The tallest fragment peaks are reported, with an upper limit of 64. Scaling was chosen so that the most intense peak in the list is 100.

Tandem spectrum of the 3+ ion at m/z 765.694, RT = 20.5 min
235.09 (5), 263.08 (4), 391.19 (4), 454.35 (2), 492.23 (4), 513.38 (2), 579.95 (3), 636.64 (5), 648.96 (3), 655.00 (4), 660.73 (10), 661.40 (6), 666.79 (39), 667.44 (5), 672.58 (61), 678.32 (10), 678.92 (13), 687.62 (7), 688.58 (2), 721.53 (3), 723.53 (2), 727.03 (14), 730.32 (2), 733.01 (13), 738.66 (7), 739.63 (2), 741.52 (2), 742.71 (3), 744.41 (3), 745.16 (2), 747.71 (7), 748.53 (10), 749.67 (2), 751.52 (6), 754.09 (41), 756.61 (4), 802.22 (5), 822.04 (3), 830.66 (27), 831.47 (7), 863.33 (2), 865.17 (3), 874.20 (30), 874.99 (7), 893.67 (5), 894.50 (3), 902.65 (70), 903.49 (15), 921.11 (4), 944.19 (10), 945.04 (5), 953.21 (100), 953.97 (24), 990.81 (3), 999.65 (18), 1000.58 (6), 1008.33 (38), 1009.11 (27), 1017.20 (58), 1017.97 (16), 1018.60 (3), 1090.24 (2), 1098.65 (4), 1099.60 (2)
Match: VYQTGSGTQTNM[Oxidation]NTNEVVAHK (0.99)
Formula: C94H151N29O36S | Share of listed intensity explained: 44% | Neutral mass: 2294.060 Da | Order not shown by the fragments: G7-T8, T10-N11, M12-V17, V18-K21
Annotation:
235.09 5 a2
263.08 4 b2
391.19 4 b3
454.35 2 y4
492.23 4 b4
513.38 2 ?
579.95 3 y10^2
636.64 5 ?
648.96 3 ?
655.00 4 ?
660.73 10 ?
661.40 6 ?
666.79 39 ?
667.44 5 ?
672.58 61 ?
678.32 10 y12-18^2 or y19^3
678.92 13 ?
687.62 7 y12^2
688.58 2 ?
721.53 3 ?
723.53 2 ?
727.03 14 ?
730.32 2 ?
733.01 13 y20^3
738.66 7 ?
739.63 2 ?
741.52 2 ?
742.71 3 ?
744.41 3 ?
745.16 2 ?
747.71 7 ?
748.53 10 ?
749.67 2 ?
751.52 6 y13^2
754.09 41 ?
756.61 4 ?
802.22 5 ?
822.04 3 ?
830.66 27 y15^2
831.47 7 ?
863.33 2 ?
865.17 3 ?
874.20 30 y16^2
874.99 7 ?
893.67 5 ?
894.50 3 ?
902.65 70 y17^2
903.49 15 ?
921.11 4 ?
944.19 10 y18-18^2
945.04 5 ?
953.21 100 y18^2
953.97 24 ?
990.81 3 ?
999.65 18 ?
1000.58 6 ?
1008.33 38 ?
1009.11 27 ?
1017.20 58 y19^2
1017.97 16 ?
1018.60 3 ?
1090.24 2 ?
1098.65 4 y20^2
1099.60 2 ?

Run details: The peptides come from proteins digested with trypsin. The spectra come from LTQ Orbitrap Velos, and fragmentation was by CID. The fragment scans are low resolution (about ±0.5 m/z).